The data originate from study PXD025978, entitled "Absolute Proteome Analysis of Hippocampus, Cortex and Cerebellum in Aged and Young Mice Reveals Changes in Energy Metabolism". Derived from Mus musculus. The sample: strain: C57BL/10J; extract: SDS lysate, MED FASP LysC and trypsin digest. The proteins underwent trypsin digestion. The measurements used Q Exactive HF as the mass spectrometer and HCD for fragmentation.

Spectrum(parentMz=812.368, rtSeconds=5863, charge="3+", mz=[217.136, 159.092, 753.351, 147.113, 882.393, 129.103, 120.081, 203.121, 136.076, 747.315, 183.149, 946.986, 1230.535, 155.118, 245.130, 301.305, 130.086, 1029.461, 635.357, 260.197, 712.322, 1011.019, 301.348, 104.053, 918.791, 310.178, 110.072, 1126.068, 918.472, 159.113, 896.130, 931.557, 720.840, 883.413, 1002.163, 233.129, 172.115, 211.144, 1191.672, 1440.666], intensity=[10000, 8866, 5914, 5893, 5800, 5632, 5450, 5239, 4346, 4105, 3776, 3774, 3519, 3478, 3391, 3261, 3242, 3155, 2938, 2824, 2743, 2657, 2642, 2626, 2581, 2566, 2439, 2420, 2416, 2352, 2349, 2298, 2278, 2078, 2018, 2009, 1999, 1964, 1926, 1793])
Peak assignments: [(104.05, "immonium M"), (120.08, "immonium F"), (129.10, "y1-H2O"), (130.09, "y1-NH3"), (136.08, "immonium Y"), (147.11, "y1"), (203.12, "a2"), (310.18, "y2"), (712.32, "y12-NH3++"), (720.84, "y12++"), (753.35, "y6"), (882.39, "y7"), (1029.46, "y8"), (1230.54, "y10"), (1440.67, "y12")]
Proposed peptide: VMPFSTACGTPLSNFESNQNYK
Estimated confidence: 0.90
Lower-ranked matches: none
Molecular formula: C106H159N27O35S2
Calculated monoisotopic mass: 2434.0933 Da
Cleavages seen: 7 of 21
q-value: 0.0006
Precursor neutral mass: 2434.082 Da